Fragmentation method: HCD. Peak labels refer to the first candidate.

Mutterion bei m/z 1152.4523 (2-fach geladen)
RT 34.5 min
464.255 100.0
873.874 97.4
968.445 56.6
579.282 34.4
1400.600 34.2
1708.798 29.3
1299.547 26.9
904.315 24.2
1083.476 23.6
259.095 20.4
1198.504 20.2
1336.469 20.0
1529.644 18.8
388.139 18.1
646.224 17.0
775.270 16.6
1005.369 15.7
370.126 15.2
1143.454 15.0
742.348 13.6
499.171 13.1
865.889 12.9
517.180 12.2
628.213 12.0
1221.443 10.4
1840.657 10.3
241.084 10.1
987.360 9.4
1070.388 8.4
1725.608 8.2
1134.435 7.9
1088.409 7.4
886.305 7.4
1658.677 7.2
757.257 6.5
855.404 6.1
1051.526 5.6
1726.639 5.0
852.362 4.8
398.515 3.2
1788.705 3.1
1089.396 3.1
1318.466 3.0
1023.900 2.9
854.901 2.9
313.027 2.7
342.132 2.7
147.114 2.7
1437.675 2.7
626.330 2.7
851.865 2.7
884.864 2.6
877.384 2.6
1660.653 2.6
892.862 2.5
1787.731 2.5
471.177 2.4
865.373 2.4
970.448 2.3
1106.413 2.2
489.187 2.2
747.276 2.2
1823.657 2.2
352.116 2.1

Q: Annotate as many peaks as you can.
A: y1 +K (147.114); y4 +PGY (464.255); y5 +D (579.282); y6 +Y (742.348); y8 +PE (968.445); y9 +D (1083.476); y10 +D (1198.504); y11 +T (1299.547); y12 +T (1400.600); y13 +E (1529.644); y14 +E (1658.677); y15 +E (1787.731); b2 +EE (259.095); b3 +E (388.139); b4 +E (517.180); b5 +E (646.224); b6 +E (775.270); b7 +E (904.315); b8 +T (1005.369); b9 +T (1106.413); b10 +D (1221.443); b11 +D (1336.469); b15 (1840.657); b2-H2O (241.084); b3-H2O (370.126); b4-H2O (499.171); b5-H2O (628.213); b6-H2O (757.257); b7-H2O (886.305); b8-H2O (987.360); b9-H2O (1088.409); b11-H2O (1318.466); a4 (489.187); a6 (747.276); p-H2O²⁺ (1143.454); internal DPE (342.132)

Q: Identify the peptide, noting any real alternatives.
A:
- EEEEEEETTDDPEYDPGYK [0.99]

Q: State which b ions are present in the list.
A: b2, b3, b4, b5, b6, b7, b8, b9, b10, b11 and b15.